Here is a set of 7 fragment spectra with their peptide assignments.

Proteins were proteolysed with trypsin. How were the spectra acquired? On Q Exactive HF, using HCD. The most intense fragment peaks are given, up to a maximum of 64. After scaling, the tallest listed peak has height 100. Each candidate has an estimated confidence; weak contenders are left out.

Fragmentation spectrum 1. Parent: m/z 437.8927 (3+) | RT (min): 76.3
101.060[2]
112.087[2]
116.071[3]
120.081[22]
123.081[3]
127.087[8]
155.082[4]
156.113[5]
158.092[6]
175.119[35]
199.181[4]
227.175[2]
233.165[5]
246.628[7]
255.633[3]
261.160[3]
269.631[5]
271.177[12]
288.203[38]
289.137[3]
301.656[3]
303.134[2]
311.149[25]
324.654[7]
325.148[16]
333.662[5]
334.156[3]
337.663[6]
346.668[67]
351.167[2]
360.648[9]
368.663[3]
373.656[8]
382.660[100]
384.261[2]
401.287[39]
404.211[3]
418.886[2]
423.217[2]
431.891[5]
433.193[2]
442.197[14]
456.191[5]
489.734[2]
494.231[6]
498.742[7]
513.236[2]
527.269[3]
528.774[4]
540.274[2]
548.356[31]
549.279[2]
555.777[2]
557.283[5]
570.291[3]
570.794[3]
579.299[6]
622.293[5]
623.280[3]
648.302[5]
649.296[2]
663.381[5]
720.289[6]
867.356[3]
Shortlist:
  GPTLLEDFILR with a calcium ion in place of two protons (+37.947 Da) (unlocalised) [probable]
Precursor neutral mass: 1310.656 Da
Fragment matches:
175.12  y1 +R
288.20  y2 +L
401.29  y3 +I
548.36  y4 +F
663.38  y5 +D
528.77  y8 2+ +LLE[Cation:Ca]
579.30  y9 2+ +T
418.89  y10 3+ +P
155.08  b2 +GP
158.09  y1-NH3
271.18  y2-NH3
384.26  y3-NH3
570.29  y9-H2O 2+
127.09  a2
431.89  parent-H2O 3+
112.09  imm R-NH3
120.08  imm F
570.79  y9-H2O 2+ isotope

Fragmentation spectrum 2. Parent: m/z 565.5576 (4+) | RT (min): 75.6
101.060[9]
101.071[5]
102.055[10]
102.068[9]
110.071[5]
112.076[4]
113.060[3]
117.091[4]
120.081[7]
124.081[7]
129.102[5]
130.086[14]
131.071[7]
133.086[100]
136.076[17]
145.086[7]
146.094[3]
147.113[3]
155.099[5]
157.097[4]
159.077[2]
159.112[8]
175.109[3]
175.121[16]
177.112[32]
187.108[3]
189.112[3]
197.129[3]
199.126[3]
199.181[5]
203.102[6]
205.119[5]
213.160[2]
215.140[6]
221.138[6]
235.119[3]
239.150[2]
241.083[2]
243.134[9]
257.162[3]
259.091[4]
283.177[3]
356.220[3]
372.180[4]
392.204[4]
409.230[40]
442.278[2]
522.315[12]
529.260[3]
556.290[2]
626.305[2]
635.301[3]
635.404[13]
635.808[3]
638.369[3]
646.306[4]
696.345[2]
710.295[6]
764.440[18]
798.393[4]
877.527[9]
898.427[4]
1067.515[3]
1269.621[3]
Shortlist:
  TTN[Deamidated]THTLQIEEILELLPHR [probable]
  TTNTHTLQ[Deamidated]IEEILELLPHR [unlikely]
Mods: deamidation on N3 | Mass error: +4.7 ppm | Precursor neutral mass: 2258.201 Da
Fragment matches for the leading candidate:
175.12  y1 +R
409.23  y3 +PH
205.12  y3 2+
522.32  y4 +L
635.40  y5 +L
764.44  y6 +E
877.53  y7 +L
203.10  b2 +TT
898.43  b8
635.30  b11 2+ +IEE
392.20  y3-NH3
175.11  a2
356.22  int EIL
101.07  imm Q
102.06  imm E
110.07  imm H
635.81  b11 2+ isotope

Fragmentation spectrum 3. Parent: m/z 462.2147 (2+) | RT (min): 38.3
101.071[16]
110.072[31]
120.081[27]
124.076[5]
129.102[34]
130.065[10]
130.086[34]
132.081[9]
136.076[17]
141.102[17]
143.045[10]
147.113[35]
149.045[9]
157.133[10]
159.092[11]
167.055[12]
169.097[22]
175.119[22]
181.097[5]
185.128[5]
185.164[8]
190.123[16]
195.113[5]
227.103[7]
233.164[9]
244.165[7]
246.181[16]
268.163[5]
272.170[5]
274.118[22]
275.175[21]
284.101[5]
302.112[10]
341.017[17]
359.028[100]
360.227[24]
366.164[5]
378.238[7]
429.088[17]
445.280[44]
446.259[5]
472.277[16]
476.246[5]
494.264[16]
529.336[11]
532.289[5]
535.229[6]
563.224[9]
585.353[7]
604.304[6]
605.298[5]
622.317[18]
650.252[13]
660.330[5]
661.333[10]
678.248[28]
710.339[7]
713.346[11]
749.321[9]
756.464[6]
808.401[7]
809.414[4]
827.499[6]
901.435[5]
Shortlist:
  DWQPEVK + a sodium ion in place of a proton (+21.982 Da) (site open) [probable]
Precursor neutral mass: 922.415 Da
Fragment matches:
147.11  y1 +K
246.18  y2 +V
494.26  y4 +PE[Cation:Na]
622.32  y5 +Q
808.40  y6 +W
302.11  b2 +DW
678.25  b5 +QPE[Cation:Na]
129.10  y1-H2O
130.09  y1-NH3
476.25  y4-H2O
604.30  y5-H2O
284.10  b2-H2O
274.12  a2
650.25  a5
563.22  int WQPE[Cation:Na]
101.07  imm Q
159.09  imm W

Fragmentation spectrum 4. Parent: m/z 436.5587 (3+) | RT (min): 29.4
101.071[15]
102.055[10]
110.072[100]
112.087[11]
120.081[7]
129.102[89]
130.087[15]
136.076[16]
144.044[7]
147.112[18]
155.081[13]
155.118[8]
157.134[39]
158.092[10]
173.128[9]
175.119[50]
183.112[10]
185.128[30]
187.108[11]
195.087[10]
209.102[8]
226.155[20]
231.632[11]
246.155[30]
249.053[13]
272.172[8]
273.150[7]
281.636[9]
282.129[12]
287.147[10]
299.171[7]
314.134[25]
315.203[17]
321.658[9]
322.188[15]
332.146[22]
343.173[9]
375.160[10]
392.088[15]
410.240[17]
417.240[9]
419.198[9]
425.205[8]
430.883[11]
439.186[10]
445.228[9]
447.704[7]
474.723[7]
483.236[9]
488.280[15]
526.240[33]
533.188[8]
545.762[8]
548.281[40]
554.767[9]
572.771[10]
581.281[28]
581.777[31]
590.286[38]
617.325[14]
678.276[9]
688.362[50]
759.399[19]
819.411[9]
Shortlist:
  KAINVSDQVPAK with a calcium ion in place of two protons (+37.947 Da) (unlocalised) [probable]
Precursor neutral mass: 1306.654 Da
Fragment matches:
147.11  y1 +K
315.20  y3 +PA
554.77  y10 2+
590.29  y11 2+ +A
447.70  b8 2+
545.76  b10 2+ +VP
581.28  b11 2+ +A
129.10  y1-H2O
130.09  y1-NH3
678.28  y6-NH3
581.78  y11-NH3 2+
183.11  b2-NH3
410.24  b4-NH3
375.16  b7-NH3 2+
439.19  b8-NH3 2+
572.77  b11-NH3 2+
430.88  parent-NH3 3+
299.17  int AIN
101.07  imm Q

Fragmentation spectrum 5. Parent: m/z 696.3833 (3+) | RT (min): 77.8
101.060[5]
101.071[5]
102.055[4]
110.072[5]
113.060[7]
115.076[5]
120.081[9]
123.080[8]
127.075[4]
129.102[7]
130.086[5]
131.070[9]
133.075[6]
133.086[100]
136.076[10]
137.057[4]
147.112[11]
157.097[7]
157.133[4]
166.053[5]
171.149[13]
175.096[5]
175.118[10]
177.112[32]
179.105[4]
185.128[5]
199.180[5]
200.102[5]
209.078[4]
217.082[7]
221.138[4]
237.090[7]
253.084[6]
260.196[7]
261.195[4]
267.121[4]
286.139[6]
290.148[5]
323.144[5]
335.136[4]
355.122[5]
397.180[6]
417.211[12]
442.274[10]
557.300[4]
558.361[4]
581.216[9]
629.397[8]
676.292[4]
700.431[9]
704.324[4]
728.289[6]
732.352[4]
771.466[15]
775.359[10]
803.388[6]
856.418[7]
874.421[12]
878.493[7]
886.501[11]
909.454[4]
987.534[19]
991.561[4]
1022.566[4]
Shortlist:
  VVW[Dioxidation]VTDAALLTDAAANALLK [probable]
Mods: dioxidation on W3 | Mass error: -1.4 ppm | Precursor neutral mass: 2086.128 Da
Fragment matches:
147.11  y1 +K
260.20  y2 +L
558.36  y5 +NAL
629.40  y6 +A
700.43  y7 +A
771.47  y8 +A
886.50  y9 +D
987.53  y10 +T
417.21  b3 +VVW[Dioxidation]
732.35  b6 +VTD
803.39  b7 +A
874.42  b8 +A
129.10  y1-H2O
130.09  y1-NH3
856.42  b8-H2O
171.15  a2

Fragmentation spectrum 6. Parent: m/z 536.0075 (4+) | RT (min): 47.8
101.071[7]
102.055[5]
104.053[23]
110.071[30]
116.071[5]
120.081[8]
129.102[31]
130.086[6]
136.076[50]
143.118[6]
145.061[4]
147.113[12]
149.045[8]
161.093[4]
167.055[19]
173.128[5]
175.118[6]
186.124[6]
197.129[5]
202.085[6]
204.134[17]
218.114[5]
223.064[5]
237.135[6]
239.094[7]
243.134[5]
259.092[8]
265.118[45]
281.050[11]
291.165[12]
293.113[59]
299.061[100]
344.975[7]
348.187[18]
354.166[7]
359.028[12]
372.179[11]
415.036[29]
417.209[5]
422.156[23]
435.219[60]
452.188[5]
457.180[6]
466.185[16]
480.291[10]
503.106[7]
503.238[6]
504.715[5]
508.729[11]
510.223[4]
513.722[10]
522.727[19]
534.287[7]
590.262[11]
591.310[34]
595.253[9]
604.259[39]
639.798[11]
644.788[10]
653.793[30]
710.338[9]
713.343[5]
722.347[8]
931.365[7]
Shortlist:
  STTN[Deamidated]HDHHIYVLMGVSGSGK [probable]
Mods: deamidation on N4 | Mass error: +0.1 ppm | Precursor neutral mass: 2140.001 Da
Fragment matches:
147.11  y1 +K
204.13  y2 +G
291.17  y3 +S
348.19  y4 +G
435.22  y5 +S
218.11  y5 2+
534.29  y6 +V
591.31  y7 +G
722.35  y8 +M
931.37  b8
466.19  b8 2+
522.73  b9 2+ +I
604.26  b10 2+ +Y
653.79  b11 2+ +V
710.34  b12 2+ +L
129.10  y1-H2O
130.09  y1-NH3
186.12  y2-H2O
417.21  y5-H2O
457.18  b8-H2O 2+
513.72  b9-H2O 2+
595.25  b10-H2O 2+
644.79  b11-H2O 2+
161.09  a2
145.06  int SG
503.24  int DHHI
104.05  imm M
110.07  imm H
136.08  imm Y

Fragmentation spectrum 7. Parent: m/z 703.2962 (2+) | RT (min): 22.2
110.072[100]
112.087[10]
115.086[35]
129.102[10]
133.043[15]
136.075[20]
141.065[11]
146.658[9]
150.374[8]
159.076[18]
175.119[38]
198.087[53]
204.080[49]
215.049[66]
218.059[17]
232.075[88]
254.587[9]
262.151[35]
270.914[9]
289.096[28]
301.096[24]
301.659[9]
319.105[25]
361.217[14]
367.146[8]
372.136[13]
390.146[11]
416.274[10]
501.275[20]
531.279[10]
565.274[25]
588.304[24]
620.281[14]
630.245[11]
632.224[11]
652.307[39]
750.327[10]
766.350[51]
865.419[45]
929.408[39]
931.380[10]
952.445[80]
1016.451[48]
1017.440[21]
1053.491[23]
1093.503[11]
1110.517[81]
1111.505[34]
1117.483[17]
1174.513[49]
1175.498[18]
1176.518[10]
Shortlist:
  AC[Carbamidomethyl]GTSYNSGM[Oxidation]VSR [confident]
Mods: carbamidomethylation on C2 and oxidation on M10 | Mass error: +1.2 ppm | Precursor neutral mass: 1404.578 Da
Fragment matches:
175.12  y1 +R
262.15  y2 +S
361.22  y3 +V
565.27  y5 +GM[Oxidation]
652.31  y6 +S
766.35  y7 +N
929.41  y8 +Y
1016.45  y9 +S
1117.48  y10 +T
1174.51  y11 +G
232.08  b2 +AC[Carbamidomethyl]
289.10  b3 +G
390.15  b4 +T
501.28  y5-CH4SO
588.30  y6-CH4SO
865.42  y8-CH4SO
952.45  y9-CH4SO
1053.49  y10-CH4SO
1110.52  y11-CH4SO
372.14  b4-H2O
204.08  a2
301.10  int C[Carbamidomethyl]GT-H2O
319.11  int C[Carbamidomethyl]GT
112.09  imm R-NH3
133.04  imm C(cam)
136.08  imm Y